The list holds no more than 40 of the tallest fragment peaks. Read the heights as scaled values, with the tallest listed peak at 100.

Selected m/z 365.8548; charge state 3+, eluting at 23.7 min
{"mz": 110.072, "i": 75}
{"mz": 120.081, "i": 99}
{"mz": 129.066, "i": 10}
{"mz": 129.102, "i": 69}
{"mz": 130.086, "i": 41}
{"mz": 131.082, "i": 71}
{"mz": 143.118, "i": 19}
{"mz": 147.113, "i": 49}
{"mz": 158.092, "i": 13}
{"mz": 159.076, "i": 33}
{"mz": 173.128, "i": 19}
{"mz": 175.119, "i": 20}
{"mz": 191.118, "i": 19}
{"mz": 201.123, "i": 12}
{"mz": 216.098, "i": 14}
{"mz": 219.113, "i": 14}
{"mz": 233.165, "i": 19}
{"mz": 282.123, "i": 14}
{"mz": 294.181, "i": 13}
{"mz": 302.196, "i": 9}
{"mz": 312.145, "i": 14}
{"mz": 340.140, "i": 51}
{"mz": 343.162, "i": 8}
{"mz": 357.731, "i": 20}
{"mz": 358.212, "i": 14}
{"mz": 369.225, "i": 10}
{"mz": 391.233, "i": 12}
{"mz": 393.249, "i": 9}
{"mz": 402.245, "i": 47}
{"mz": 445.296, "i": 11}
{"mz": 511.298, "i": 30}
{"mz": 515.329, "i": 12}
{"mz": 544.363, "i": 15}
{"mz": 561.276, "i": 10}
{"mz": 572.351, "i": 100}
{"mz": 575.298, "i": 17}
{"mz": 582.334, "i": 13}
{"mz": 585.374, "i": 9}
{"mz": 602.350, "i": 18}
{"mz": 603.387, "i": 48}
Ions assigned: 147.113 y1 +K, 129.102 y1-H2O, 130.086 y1-NH3, 120.081 immonium F
Call: FKPESC(+57.02)SLK
Certainty: toss-up
Precursor neutral mass: 1094.543 Da

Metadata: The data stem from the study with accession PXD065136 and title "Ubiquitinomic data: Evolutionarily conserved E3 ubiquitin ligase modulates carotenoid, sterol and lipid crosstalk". Sampled organism(s): Phaffia rhodozyma. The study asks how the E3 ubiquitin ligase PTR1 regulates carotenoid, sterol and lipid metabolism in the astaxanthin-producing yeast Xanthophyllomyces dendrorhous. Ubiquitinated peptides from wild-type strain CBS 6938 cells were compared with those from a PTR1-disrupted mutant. The sample: strain: CBS 6938; genotype: wild type; material: cells; time: 12 h culture; extract: K-ε-GG ubiquitin remnant peptide enrichment. The sample was digested using trypsin. Measured on Q Exactive HF-X (HCD).